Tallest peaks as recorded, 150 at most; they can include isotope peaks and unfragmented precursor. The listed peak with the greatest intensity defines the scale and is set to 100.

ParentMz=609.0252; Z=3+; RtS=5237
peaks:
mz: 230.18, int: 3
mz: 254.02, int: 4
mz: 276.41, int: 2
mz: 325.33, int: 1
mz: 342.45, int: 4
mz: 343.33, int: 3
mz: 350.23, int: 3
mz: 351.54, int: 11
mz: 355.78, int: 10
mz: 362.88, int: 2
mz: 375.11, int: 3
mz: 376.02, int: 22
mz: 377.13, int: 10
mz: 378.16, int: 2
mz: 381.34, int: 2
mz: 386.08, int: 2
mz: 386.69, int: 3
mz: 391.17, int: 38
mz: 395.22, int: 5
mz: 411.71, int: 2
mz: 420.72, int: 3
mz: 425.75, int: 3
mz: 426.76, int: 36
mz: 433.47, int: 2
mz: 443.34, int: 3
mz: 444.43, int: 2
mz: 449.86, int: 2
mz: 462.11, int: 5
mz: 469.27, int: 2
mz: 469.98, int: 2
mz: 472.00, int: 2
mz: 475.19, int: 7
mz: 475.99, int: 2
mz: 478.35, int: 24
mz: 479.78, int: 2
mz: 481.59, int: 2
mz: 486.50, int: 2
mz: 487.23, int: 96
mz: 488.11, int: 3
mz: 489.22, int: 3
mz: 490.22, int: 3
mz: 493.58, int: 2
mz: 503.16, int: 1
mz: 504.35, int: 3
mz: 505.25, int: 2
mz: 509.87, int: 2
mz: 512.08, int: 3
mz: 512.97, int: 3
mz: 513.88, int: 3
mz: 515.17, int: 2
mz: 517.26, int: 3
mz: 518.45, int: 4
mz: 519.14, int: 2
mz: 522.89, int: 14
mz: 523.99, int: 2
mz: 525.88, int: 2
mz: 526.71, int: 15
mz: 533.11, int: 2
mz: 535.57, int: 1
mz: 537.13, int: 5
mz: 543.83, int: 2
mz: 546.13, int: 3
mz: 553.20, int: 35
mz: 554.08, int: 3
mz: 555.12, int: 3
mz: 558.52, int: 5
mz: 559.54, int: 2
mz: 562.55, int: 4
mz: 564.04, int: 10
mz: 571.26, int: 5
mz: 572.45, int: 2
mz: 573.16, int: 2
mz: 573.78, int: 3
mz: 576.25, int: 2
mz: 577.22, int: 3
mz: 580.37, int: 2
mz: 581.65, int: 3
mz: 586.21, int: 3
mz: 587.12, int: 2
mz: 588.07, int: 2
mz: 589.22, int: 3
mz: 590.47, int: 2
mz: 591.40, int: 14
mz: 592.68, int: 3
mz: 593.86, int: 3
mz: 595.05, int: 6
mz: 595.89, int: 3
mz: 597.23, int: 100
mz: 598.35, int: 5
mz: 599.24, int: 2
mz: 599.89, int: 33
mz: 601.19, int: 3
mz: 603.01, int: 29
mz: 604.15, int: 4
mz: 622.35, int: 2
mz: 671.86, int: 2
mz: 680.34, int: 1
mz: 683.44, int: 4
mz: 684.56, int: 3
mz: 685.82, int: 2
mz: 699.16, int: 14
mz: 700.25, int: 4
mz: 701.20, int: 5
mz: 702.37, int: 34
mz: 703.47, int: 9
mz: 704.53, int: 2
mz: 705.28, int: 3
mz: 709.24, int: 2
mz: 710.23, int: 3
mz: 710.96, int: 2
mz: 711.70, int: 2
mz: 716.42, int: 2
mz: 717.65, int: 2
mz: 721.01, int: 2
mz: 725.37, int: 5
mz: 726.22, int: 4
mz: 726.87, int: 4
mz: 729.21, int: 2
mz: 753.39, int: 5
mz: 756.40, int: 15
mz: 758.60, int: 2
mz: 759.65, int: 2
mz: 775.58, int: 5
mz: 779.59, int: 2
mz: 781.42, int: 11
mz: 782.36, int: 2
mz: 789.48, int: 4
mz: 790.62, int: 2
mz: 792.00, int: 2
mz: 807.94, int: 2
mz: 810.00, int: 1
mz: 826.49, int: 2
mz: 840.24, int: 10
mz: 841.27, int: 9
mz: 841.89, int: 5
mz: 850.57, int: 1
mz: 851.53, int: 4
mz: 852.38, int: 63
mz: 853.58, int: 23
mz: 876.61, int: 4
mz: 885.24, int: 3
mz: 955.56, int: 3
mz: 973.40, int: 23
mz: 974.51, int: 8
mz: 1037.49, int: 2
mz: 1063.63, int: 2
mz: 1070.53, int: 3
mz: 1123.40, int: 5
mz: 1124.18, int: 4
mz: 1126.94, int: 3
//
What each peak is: y4²⁺ (351.54); b5²⁺ (355.78); y1 (376.02); b6²⁺ (391.17); b7²⁺ (426.76); y7-H2O²⁺ (478.35); y7²⁺ (487.23); y8²⁺ (522.89); b10-H2O²⁺ (553.20); b4 (597.23); b4 isotope (598.35); parent-H2O³⁺ (603.01); y4 (702.37); y4 isotope (703.47); b5 (710.23); b6 (781.42); b6 isotope (782.36); b7 (852.38); y7 (973.40); y7 isotope (974.51)
Assignment: [TMT6plex]-NVPGLAAPSSPTQK[TMT6plex]
Posterior probability: 0.99
Other possibilities: none
Modifications: a TMT 6/10/11-plex tag on the N-terminus and a TMT 6/10/11-plex tag on K14; Molecular formula: C75[13C]8H139N19[15N]2O24; Monoisotopic mass: 1824.0511 Da; Bond coverage: 6 of 13; Species: Mus musculus; Order taken from the database: N1-G4, P8-S10, P11-Q13

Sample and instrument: Species listed for the study: Homo sapiens and Mus musculus. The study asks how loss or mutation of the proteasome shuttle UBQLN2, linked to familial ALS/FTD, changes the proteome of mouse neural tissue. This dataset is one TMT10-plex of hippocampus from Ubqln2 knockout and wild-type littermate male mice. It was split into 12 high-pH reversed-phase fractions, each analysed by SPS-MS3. Recorded for this sample: material: hippocampus; tmt channels: Ubqln2 knockout and wild type littermates mixed; method: TMT10-plex SPS-MS3, Orbitrap Fusion; fraction: 11. Protease used: trypsin. The fragmentation method was CID. MS2 resolution: low (0.5 m/z tolerance).